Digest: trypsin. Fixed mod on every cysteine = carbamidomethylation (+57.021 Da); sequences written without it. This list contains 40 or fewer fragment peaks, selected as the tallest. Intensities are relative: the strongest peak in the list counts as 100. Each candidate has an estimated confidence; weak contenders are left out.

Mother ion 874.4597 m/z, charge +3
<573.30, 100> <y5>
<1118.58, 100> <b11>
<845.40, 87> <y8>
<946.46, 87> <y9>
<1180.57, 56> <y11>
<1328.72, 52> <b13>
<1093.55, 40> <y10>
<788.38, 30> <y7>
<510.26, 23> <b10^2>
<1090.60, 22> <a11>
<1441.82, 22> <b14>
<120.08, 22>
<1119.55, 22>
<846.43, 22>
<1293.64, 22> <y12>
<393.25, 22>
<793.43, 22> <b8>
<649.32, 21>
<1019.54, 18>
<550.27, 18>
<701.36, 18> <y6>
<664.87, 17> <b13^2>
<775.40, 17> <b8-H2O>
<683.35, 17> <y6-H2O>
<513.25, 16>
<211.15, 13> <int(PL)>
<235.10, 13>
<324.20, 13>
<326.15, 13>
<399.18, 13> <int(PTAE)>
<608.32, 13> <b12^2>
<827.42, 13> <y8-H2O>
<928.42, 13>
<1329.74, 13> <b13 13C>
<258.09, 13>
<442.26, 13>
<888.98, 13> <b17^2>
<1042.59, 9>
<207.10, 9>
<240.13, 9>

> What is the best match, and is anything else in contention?
- VGEALVSHPEVPLISFTGSQPTAER [0.99]